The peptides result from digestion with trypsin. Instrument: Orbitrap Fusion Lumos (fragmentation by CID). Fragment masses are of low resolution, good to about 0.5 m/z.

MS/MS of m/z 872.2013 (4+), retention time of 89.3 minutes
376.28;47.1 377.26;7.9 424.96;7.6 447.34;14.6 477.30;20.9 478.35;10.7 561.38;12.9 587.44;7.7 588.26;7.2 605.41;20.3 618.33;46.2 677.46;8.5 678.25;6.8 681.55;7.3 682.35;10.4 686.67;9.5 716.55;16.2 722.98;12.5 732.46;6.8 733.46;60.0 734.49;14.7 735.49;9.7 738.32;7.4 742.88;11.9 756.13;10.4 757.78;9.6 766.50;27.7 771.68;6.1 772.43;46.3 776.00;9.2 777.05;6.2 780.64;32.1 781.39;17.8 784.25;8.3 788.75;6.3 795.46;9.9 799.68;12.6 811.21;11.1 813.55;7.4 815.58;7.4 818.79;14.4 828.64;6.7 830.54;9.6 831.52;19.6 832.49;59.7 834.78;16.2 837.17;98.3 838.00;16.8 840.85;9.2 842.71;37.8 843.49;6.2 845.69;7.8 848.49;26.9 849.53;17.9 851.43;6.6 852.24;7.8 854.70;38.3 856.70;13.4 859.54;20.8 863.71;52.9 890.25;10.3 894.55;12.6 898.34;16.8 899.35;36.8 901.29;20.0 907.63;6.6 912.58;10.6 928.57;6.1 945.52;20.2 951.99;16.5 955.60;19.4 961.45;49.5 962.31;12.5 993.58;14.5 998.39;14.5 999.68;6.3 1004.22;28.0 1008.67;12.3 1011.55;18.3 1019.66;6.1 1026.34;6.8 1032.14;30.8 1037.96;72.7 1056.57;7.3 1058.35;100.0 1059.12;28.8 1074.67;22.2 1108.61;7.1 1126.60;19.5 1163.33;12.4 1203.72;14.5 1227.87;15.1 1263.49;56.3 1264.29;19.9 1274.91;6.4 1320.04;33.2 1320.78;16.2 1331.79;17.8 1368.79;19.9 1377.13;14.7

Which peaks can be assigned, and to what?
- y1, 376.28
- y2, 477.30
- y3, 605.41
- y5, 848.49
- y5++, 424.96
- y6, 961.45
- y15++, 907.63
- b15++, 780.64
- b16++, 837.17
- b18++, 901.29
- b20++, 1008.67
- b21++, 1058.35
- b23++, 1163.33
- b25++, 1263.49
- b25+++, 842.71
- b26++, 1320.04
- b27++, 1377.13
- y3-H2O, 587.44
- y5-H2O, 830.54
- y5-NH3, 831.52
- b20-H2O++, 999.68
- b14++ or y4-H2O, 716.55
- y21++ or b24++, 1227.87
- y1 13C, 377.26
- y5 13C, 849.53
- y6 13C, 962.31

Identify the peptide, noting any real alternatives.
{"HTHVQDGEAGGITQQIGATNVPLEAINEQTK[TMT6plex]": 0.99}

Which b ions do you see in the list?
b15, b16, b18, b20, b21, b23, b25, b26 and b27.

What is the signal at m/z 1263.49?
m/z 1263.49 is assigned as b25++, that is, the first 25 residues (HTHVQDGEAGGITQQIGATNVPLEA), charge 2+.